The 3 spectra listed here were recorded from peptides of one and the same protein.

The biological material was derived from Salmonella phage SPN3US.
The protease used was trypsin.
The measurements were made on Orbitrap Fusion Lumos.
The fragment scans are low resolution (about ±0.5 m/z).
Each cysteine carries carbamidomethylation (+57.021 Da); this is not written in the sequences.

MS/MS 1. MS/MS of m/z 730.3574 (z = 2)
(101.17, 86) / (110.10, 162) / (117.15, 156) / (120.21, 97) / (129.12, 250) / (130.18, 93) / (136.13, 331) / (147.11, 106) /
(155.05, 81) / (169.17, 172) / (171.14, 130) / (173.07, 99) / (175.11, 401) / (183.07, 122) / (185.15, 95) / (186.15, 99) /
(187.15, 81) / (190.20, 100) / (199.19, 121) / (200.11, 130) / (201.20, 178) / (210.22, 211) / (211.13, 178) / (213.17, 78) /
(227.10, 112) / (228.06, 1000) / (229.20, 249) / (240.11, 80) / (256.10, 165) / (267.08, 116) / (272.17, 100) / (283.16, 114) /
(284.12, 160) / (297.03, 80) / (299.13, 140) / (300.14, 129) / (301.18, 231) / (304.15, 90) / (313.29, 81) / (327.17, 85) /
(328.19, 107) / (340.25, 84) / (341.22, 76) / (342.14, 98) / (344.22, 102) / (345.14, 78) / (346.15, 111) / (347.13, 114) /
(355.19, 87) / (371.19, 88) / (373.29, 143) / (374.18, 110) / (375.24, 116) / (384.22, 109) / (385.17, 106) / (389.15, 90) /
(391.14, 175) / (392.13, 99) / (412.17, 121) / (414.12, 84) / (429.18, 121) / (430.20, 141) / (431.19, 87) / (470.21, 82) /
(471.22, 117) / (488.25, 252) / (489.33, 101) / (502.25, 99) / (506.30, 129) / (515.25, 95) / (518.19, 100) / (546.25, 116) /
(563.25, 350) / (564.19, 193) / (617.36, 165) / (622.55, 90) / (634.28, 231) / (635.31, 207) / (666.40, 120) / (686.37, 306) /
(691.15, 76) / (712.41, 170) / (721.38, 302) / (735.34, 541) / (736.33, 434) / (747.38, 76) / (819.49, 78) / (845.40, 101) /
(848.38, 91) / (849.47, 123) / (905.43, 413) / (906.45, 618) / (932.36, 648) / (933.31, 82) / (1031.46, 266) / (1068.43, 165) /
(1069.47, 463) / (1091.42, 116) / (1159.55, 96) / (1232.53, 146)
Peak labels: 175.11 = y1 +R | 304.15 = y2 +E | 375.24 = y3 +A | 488.25 = y4 +L | 617.36 = y5 +E | 845.40 = y7 +DL | 932.36 = y8 +S | 1031.46 = y9 +V | 1159.55 = y10 +Q | 173.07 = b2 +DG | 301.18 = b3 +Q | 429.18 = b4 +Q | 470.21 = y4-H2O | 471.22 = y4-NH3 | 155.05 = b2-H2O | 283.16 = b3-H2O | 284.12 = b3-NH3 | 412.17 = b4-NH3 | 1068.43 = b10-NH3 | 712.41 = y6-H2O or b7-H2O | 721.38 = parent-H2O++ | 489.33 = y4 iso1 | 933.31 = y8 iso1
Call: DGQQVSDLELAER (99%)

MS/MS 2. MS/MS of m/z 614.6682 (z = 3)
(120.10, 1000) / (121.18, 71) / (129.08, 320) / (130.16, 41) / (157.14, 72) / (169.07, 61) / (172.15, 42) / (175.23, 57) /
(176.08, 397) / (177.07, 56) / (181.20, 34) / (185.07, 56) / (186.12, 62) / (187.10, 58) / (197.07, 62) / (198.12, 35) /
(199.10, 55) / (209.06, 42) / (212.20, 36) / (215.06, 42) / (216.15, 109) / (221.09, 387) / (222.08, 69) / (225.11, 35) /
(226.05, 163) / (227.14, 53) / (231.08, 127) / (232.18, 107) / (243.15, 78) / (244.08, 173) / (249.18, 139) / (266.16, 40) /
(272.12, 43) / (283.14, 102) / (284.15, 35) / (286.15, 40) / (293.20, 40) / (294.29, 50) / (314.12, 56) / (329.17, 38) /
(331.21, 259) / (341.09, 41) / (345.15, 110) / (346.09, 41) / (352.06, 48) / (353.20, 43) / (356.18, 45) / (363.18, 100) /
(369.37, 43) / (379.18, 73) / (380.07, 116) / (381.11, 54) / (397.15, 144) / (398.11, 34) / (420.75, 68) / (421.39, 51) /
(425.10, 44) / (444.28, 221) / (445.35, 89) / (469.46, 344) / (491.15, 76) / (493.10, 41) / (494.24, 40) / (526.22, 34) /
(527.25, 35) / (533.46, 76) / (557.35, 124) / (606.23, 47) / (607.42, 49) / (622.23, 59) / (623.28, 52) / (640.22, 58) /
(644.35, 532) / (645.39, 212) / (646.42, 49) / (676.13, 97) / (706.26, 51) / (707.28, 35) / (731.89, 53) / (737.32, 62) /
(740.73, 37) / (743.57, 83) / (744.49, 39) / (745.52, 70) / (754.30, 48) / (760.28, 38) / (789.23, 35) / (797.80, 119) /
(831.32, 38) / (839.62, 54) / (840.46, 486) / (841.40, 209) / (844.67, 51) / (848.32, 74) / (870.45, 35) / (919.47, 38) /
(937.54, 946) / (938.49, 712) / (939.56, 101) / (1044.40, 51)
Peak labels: 331.21 = y3 +VGR | 444.28 = y4 +I | 557.35 = y5 +L | 644.35 = y6 +S | 743.57 = y7 +V | 840.46 = y8 +P | 420.75 = y8++ | 937.54 = y9 +P | 469.46 = y9++ | 533.46 = y10++ +K | 676.13 = y13++ +NGN | 249.18 = b2 +FT | 363.18 = b3 +N | 606.23 = b5 +EN | 215.06 = y2-NH3 | 231.08 = b2-H2O | 345.15 = b3-H2O | 760.28 = b7-NH3 | 221.09 = a2 | 120.10 = F immonium | 445.35 = y4 iso1 | 645.39 = y6 iso1 | 744.49 = y7 iso1 | 841.40 = y8 iso1 | 938.49 = y9 iso1
Call: FTNENGNKPPVSLIVGR (99%)

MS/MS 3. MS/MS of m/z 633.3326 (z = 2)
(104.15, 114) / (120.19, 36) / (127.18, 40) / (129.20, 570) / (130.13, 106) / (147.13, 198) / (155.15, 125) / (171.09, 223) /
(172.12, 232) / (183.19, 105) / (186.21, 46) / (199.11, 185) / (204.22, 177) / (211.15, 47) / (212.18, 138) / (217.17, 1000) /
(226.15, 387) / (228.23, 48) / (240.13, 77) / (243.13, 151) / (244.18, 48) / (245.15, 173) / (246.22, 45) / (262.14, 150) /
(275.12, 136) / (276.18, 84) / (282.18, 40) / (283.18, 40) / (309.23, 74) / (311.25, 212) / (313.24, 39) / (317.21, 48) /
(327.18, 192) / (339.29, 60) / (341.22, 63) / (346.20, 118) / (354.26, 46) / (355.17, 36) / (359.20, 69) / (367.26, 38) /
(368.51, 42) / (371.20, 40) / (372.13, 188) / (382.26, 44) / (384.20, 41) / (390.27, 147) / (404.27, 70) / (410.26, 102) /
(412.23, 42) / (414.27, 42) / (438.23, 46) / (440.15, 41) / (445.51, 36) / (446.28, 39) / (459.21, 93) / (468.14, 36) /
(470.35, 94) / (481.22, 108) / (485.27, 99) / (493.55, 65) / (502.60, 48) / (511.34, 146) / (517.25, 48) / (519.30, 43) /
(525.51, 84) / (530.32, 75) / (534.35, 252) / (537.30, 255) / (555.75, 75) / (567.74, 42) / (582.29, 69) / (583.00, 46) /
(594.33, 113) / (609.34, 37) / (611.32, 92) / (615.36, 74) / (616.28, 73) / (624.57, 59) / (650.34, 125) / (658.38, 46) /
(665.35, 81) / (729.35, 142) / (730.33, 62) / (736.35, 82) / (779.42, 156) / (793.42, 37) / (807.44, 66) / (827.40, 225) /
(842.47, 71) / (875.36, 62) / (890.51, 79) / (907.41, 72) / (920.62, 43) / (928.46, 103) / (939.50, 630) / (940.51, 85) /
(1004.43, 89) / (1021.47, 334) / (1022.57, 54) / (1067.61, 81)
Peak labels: 147.13 = y1 +K | 262.14 = y2 +D | 390.27 = y3 +K | 537.30 = y4 +F | 650.34 = y5 +I | 779.42 = y6 +E | 907.41 = y7 +Q | 1021.47 = y8 +N | 511.34 = y8++ | 245.15 = b2 +MI | 359.20 = b3 +N | 616.28 = b5 +QE | 729.35 = b6 +I | 1004.43 = b8 +FK | 129.20 = y1-H2O | 519.30 = y4-H2O | 890.51 = y7-NH3 | 341.22 = b3-H2O | 217.17 = a2 | 459.21 = a4 | 120.19 = F immonium | 730.33 = b6 iso1 | 1022.57 = y8 iso1
Call: MINQEIFKDK (99%)

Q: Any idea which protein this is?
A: Uncharacterized protein (SPN3US_0029, G5DEC2).

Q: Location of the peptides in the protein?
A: MINQEIFKDK (1-10), FTNENGNKPPVSLIVGR (83-99), DGQQVSDLELAER (136-148).

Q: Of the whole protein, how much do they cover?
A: The covered part amounts to 40 of 217 residues (18%).